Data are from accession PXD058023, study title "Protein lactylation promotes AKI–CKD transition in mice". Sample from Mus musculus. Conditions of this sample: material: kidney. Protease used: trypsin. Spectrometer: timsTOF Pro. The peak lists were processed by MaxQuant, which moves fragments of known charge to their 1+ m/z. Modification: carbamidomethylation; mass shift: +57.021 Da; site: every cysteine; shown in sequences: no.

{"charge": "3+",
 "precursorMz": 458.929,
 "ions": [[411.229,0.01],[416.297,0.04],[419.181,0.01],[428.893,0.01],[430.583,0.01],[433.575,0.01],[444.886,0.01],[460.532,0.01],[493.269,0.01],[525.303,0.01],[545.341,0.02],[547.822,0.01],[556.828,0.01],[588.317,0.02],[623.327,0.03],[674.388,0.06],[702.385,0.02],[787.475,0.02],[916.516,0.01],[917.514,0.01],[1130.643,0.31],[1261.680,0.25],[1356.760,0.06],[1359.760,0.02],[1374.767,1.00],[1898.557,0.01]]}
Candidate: LMK[hydroxyisobutyryl]ELEEIRK (confidence 0.90)
Modified residues: hydroxyisobutyrylation on K3
Elemental formula: C60H107N15O19S
Theoretical neutral mass: 1373.7588 Da
Matched intensity: 86%
Bonds covered: 7 of 9
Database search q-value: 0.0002
Order not shown by the fragments: I8-K10
Fragment assignments: 416.297 y3, 545.341 y4, 556.828 y8-H2O++, 588.317 b4, 674.388 y5, 787.475 y6, 916.516 y7, 1130.643 y8, 1261.680 y9, 1374.767 precursor